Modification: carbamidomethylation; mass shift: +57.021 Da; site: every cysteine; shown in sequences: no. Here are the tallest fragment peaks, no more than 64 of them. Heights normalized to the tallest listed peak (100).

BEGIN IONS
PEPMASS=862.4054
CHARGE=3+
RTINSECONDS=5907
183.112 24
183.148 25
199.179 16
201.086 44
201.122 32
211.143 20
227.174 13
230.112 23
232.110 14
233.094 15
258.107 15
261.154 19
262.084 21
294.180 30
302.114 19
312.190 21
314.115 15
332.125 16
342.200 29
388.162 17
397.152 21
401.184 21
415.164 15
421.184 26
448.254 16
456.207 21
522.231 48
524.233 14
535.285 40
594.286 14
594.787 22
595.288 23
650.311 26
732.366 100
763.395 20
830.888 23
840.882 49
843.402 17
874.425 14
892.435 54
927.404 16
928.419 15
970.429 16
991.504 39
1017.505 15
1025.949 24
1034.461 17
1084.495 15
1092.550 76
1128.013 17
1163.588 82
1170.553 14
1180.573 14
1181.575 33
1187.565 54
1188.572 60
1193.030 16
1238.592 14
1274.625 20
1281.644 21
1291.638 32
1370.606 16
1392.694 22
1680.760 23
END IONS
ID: no peptide assigned
Observed mass: 2584.194 Da

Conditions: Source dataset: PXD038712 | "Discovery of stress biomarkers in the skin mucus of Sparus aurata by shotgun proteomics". The sample originates from Sparus aurata. Conditions of this sample: material: skin mucus; treatment: repeated net-handling. enzyme=trypsin. Mass spectrometer: Q Exactive.